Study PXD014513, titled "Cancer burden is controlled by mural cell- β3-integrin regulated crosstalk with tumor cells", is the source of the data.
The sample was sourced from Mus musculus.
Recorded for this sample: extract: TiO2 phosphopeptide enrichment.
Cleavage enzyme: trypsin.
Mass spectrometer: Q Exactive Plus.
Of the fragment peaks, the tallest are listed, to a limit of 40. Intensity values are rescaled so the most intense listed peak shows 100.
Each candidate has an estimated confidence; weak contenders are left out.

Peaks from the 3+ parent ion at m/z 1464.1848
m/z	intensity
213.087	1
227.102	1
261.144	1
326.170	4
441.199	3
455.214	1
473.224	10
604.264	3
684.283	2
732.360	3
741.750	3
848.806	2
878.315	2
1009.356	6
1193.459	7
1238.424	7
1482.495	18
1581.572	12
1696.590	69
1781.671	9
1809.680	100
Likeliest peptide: FSEMMDHMGGDEDVDLPEVDGADDDS[+79.9663]QDS[+79.9663]DDEKMPDLE
Match confidence: 0.90
Molecular formula: C169H254N42O83P2S4
Species: Mus musculus
Observed mass: 4389.533 Da
Order taken from the database: F1-H7, G9-D11, E12-D13, P17-E32, P35-D36, L37-E38
Assigned peaks: internal PD = 213.087; internal PE = 227.102; y2 = 261.144; internal DLP = 326.170; internal PEVD = 441.199; y4-H2O = 455.214; y4 = 473.224; y5 = 604.264; y6 = 732.360; b13 2+ = 741.750; b15 2+ = 848.806; b7 = 878.315; b8 = 1009.356; b11 = 1238.424; b13 = 1482.495; b14 = 1581.572; b15 = 1696.590; a16 = 1781.671; b16 = 1809.680